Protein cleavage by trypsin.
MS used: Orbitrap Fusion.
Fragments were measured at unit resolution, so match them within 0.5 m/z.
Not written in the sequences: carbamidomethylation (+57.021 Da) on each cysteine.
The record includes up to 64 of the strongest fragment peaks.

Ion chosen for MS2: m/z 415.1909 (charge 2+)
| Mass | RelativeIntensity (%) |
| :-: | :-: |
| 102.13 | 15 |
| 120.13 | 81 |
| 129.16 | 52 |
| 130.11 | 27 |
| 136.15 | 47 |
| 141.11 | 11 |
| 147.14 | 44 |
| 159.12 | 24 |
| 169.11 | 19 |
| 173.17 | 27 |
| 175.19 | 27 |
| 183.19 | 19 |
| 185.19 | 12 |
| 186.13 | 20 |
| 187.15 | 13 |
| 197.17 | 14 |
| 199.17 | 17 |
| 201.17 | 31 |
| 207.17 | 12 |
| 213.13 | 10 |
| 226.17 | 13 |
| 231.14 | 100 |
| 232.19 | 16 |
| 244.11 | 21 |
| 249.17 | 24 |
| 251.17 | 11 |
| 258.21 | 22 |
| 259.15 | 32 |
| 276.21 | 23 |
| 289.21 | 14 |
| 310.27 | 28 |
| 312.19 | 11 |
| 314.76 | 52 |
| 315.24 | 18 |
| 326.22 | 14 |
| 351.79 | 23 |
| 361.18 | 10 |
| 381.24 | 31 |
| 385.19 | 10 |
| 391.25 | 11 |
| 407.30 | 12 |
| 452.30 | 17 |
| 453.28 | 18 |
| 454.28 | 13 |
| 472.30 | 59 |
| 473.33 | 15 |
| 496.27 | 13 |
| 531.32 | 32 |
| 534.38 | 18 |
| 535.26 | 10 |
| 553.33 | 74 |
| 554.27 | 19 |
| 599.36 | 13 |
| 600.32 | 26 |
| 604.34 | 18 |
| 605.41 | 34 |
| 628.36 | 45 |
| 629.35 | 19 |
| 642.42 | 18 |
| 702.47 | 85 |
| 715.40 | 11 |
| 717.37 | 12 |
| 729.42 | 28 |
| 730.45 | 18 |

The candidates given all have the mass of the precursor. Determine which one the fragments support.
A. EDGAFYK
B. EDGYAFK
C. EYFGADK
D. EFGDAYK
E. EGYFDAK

D, i.e. EFGDAYK.

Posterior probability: 99%
Peaks accounted for:
102.13: a1+
120.13: F immonium
129.16: y1-H2O+
136.15: Y immonium
147.14: y1+
249.17: a2+
259.15: b2-H2O+
310.27: y2+
381.24: y3+
496.27: y4+
553.33: y5+
554.27: y5+ 13C